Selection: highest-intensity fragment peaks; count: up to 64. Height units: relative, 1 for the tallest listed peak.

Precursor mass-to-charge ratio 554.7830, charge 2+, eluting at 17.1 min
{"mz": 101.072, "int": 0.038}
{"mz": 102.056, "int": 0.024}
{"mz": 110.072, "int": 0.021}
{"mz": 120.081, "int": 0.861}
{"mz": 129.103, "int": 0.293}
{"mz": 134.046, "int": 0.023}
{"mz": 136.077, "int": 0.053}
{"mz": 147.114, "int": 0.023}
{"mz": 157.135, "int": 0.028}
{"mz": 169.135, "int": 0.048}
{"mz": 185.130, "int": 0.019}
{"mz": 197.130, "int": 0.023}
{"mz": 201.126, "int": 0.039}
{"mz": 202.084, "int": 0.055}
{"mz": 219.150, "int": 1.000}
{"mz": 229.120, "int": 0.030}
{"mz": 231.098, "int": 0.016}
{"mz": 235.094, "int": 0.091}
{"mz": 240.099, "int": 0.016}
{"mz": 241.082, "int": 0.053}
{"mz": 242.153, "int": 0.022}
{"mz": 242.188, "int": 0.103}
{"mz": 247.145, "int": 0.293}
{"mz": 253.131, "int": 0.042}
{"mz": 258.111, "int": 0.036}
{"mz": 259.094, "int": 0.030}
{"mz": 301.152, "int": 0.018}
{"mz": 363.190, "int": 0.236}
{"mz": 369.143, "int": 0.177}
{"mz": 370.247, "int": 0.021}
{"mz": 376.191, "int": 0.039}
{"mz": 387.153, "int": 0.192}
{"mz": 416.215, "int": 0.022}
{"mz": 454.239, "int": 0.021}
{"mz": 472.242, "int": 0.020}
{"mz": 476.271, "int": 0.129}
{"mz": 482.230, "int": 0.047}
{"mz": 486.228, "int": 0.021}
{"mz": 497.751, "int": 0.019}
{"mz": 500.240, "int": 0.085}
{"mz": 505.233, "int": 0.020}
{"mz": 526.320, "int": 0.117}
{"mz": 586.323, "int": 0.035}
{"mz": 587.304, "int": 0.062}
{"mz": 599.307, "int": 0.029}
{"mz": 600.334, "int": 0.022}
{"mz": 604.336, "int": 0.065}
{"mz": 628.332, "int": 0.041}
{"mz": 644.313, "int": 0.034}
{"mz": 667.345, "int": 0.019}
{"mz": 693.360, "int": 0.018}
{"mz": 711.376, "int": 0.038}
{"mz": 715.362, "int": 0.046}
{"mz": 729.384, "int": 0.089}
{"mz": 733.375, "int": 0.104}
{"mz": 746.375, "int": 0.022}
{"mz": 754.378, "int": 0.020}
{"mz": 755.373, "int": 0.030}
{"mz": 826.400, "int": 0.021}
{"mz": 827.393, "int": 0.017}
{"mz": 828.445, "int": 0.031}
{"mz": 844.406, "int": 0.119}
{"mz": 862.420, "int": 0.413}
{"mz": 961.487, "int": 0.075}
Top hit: FVEEQLKTD (0.99)
Molecular formula: C49H77N11O18 | Precursor error: +6.0 ppm | Matched intensity: 78% | Bond coverage: 8 of 8 | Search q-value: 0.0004 | Source protein: Cobalamin-binding protein (GFC01_15175, A0A6N7IU40) | Neutral mass: 1107.551 Da | Peptide ends: one end was not made by the enzyme | Order not shown by the fragments: none
Annotated peaks:
{"mz": 101.072, "int": 0.038} imm(Q)
{"mz": 102.056, "int": 0.024} imm(E)
{"mz": 110.072, "int": 0.021} none
{"mz": 120.081, "int": 0.861} imm(F)
{"mz": 129.103, "int": 0.293} none
{"mz": 134.046, "int": 0.023} y1
{"mz": 136.077, "int": 0.053} none
{"mz": 147.114, "int": 0.023} none
{"mz": 157.135, "int": 0.028} none
{"mz": 169.135, "int": 0.048} none
{"mz": 185.130, "int": 0.019} none
{"mz": 197.130, "int": 0.023} none
{"mz": 201.126, "int": 0.039} int. VE-CO
{"mz": 202.084, "int": 0.055} none
{"mz": 219.150, "int": 1.000} a2
{"mz": 229.120, "int": 0.030} int. VE
{"mz": 231.098, "int": 0.016} int. EE-CO
{"mz": 235.094, "int": 0.091} y2
{"mz": 240.099, "int": 0.016} int. EQ-H2O
{"mz": 241.082, "int": 0.053} int. EE-H2O
{"mz": 242.153, "int": 0.022} int. QL
{"mz": 242.188, "int": 0.103} int. LK
{"mz": 247.145, "int": 0.293} b2
{"mz": 253.131, "int": 0.042} none
{"mz": 258.111, "int": 0.036} int. EQ
{"mz": 259.094, "int": 0.030} int. EE
{"mz": 301.152, "int": 0.018} none
{"mz": 363.190, "int": 0.236} y3
{"mz": 369.143, "int": 0.177} int. EEQ-H2O
{"mz": 370.247, "int": 0.021} int. QLK
{"mz": 376.191, "int": 0.039} b3
{"mz": 387.153, "int": 0.192} int. EEQ
{"mz": 416.215, "int": 0.022} none
{"mz": 454.239, "int": 0.021} none
{"mz": 472.242, "int": 0.020} y8-H2O++
{"mz": 476.271, "int": 0.129} y4
{"mz": 482.230, "int": 0.047} none
{"mz": 486.228, "int": 0.021} none
{"mz": 497.751, "int": 0.019} none
{"mz": 500.240, "int": 0.085} int. EEQL
{"mz": 505.233, "int": 0.020} b4
{"mz": 526.320, "int": 0.117} none
{"mz": 586.323, "int": 0.035} y5-H2O
{"mz": 587.304, "int": 0.062} y5-NH3
{"mz": 599.307, "int": 0.029} none
{"mz": 600.334, "int": 0.022} none
{"mz": 604.336, "int": 0.065} y5
{"mz": 628.332, "int": 0.041} none
{"mz": 644.313, "int": 0.034} none
{"mz": 667.345, "int": 0.019} none
{"mz": 693.360, "int": 0.018} none
{"mz": 711.376, "int": 0.038} none
{"mz": 715.362, "int": 0.046} y6-H2O
{"mz": 729.384, "int": 0.089} none
{"mz": 733.375, "int": 0.104} y6
{"mz": 746.375, "int": 0.022} b6
{"mz": 754.378, "int": 0.020} none
{"mz": 755.373, "int": 0.030} none
{"mz": 826.400, "int": 0.021} none
{"mz": 827.393, "int": 0.017} none
{"mz": 828.445, "int": 0.031} none
{"mz": 844.406, "int": 0.119} y7-H2O
{"mz": 862.420, "int": 0.413} y7
{"mz": 961.487, "int": 0.075} y8

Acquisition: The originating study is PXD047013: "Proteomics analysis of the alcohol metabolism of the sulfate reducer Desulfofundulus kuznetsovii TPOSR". Species sampled: Desulfofundulus sp. TPOSR. Protease: trypsin. Instrument and fragmentation method: Orbitrap Exploris 480, HCD.